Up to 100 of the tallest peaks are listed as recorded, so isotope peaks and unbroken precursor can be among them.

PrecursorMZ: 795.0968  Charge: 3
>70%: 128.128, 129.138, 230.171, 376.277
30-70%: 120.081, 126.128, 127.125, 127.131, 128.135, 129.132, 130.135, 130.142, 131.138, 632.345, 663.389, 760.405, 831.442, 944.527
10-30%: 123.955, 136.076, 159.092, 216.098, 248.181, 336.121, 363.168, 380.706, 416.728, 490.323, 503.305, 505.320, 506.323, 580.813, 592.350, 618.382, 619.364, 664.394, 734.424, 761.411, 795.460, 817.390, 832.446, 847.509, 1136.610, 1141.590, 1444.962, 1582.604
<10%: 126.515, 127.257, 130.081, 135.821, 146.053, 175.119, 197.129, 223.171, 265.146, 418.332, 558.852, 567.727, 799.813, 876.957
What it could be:
#1 [+229.1629]-SSVEQALNTFTEIAASEK[+229.1629] (confidence 99%)
Modifications: a TMT 6/10/11-plex tag on the N-terminus and a TMT 6/10/11-plex tag on K18
Elemental formula: C98[13C]8H173N23[15N]2O36
Theoretical neutral mass: 2382.2684 Da
Precursor error: +0.1 ppm
Bond coverage: 11 of 17
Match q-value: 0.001
Precursor neutral mass: 2382.269 Da
Order not shown by the fragments: S1-V3, N8-E12
Fragment ions: 120.081 immonium F, 126.128 reporter, 127.125 reporter, 127.131 reporter, 128.128 reporter, 128.135 reporter, 129.132 reporter, 129.138 reporter, 130.135 reporter, 130.142 reporter, 131.138 reporter, 216.098 internal NT, 230.171 cleaved tag, 363.168 internal NTF, 376.277 y(1), 503.305 b(3), 505.320 y(2), 506.323 y(2) iso1, 592.350 y(3), 632.345 b(4), 663.389 y(4), 664.394 y(4) iso1, 734.424 y(5), 760.405 b(5), 761.411 b(5) iso1, 831.442 b(6), 832.446 b(6) iso1, 847.509 y(6), 944.527 b(7)

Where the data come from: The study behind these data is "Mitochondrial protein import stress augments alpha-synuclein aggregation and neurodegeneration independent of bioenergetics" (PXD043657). The sample material stems from Mus musculus. The sample: material: spinal cord, Triton X-100 insoluble fraction; extract: 0.5% Triton X-100 insoluble fraction. The peptides come from proteins digested with trypsin. Instrument of acquisition: Orbitrap Fusion Lumos.